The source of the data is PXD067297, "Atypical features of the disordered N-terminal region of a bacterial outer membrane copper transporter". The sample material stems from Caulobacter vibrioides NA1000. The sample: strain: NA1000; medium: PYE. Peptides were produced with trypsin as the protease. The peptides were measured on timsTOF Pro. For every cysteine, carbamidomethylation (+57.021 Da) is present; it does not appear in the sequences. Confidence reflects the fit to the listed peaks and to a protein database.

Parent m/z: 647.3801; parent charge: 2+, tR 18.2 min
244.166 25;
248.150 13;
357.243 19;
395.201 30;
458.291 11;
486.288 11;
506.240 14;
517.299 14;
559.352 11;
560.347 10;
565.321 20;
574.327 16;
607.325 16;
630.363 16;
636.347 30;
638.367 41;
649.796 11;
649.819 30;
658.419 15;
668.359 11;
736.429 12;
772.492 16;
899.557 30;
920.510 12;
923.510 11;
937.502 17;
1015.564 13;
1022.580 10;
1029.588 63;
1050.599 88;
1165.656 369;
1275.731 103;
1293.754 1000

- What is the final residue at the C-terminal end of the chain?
  The residue is lysine (K).

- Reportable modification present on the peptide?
  No.

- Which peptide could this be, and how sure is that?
  1. KHEQIVTTLPK	0.99

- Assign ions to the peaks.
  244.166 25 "y2";
248.150 13 "b2-H2O";
357.243 19 "y3";
395.201 30 "b3";
458.291 11 "y4";
486.288 11 "?";
506.240 14 "b4-NH3";
517.299 14 "?";
559.352 11 "y5";
560.347 10 "?";
565.321 20 "b10-H2O(2+)";
574.327 16 "b10(2+)";
607.325 16 "?";
630.363 16 "?";
636.347 30 "b5";
638.367 41 "p-H2O(2+)";
649.796 11 "?";
649.819 30 "?";
658.419 15 "y6";
668.359 11 "?";
736.429 12 "?";
772.492 16 "?";
899.557 30 "y8";
920.510 12 "?";
923.510 11 "?";
937.502 17 "b8";
1015.564 13 "?";
1022.580 10 "?";
1029.588 63 "?";
1050.599 88 "b9";
1165.656 369 "y10";
1275.731 103 "?";
1293.754 1000 "p"

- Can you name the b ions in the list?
  b3, b5, b8, b9 and b10.

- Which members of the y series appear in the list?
  y2, y3, y4, y5, y6, y8 and y10.

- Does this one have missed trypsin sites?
  Yes: after K1 (1 in all).